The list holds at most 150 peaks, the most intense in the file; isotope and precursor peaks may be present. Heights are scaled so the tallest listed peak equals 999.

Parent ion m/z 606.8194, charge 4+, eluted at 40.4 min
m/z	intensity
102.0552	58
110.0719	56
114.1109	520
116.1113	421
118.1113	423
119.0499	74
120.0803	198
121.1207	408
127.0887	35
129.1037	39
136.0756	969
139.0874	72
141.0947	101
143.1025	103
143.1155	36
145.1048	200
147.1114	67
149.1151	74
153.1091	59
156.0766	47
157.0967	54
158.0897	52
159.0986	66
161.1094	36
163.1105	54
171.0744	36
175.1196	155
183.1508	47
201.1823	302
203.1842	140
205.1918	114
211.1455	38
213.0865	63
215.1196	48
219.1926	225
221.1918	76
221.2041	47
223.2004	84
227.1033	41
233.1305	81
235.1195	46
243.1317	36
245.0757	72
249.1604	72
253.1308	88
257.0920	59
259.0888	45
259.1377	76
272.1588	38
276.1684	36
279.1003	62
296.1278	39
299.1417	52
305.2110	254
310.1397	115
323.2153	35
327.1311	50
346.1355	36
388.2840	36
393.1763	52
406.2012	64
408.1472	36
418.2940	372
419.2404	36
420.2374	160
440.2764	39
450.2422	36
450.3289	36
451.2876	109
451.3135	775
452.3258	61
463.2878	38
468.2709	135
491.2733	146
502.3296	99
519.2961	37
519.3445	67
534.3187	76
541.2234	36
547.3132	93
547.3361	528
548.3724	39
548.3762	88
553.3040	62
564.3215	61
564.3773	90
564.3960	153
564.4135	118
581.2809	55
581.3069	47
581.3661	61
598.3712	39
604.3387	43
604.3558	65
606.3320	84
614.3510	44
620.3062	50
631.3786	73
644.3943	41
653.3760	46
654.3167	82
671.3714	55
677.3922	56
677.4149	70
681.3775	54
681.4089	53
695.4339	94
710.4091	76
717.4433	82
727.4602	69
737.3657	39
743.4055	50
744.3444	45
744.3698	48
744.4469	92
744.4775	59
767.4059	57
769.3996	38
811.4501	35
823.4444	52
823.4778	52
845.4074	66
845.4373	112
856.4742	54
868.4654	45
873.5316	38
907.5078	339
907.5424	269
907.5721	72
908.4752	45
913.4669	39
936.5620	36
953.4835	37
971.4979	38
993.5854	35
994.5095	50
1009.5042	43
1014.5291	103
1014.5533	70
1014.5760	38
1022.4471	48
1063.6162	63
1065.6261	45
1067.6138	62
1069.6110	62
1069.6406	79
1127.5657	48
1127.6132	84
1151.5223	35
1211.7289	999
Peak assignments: immonium E (102.0552) | tag reporter (114.1109) | tag reporter (116.1113) | tag reporter (118.1113) | tag reporter (121.1207) | immonium Y (136.0756) | int TGL (272.1588) | intact tag (305.2110) | int PPD (310.1397) | b1 (418.2940) | y4-NH3 2+ (420.2374) | y1 (451.3135) | a2 (519.3445) | b2 (547.3361) | y2 (564.3960) | b3 (644.3943) | y3 (727.4602) | b5 (856.4742) | b7 (1014.5291) | b8 (1127.6132)
Match: [iTRAQ8plex]-IEPPDTGLYYDEYLK[iTRAQ8plex]
P(correct): 99%
Other candidates: none in contention
Mods: an iTRAQ 8-plex tag on the N-terminus and an iTRAQ 8-plex tag on K15; Formula: C99[13C]14H170N22[15N]2O34; Calculated monoisotopic mass: 2423.2722 Da; Mass error: -9.8 ppm; Share of listed intensity explained: 36%; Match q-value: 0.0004; Protein's organism: Felis catus; Precursor neutral mass: 2423.248 Da; Order taken from the database: P4-D5, T6-G7, Y9-E12

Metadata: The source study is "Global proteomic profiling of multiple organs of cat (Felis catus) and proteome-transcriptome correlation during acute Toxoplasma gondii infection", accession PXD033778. In terms of species, the sample is from Felis catus. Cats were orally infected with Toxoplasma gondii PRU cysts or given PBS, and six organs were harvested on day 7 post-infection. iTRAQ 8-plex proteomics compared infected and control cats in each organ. Recorded for this sample: time: 7 days post-infection. The peptides come from proteins digested with trypsin. What were the spectra measured on? TripleTOF 5600.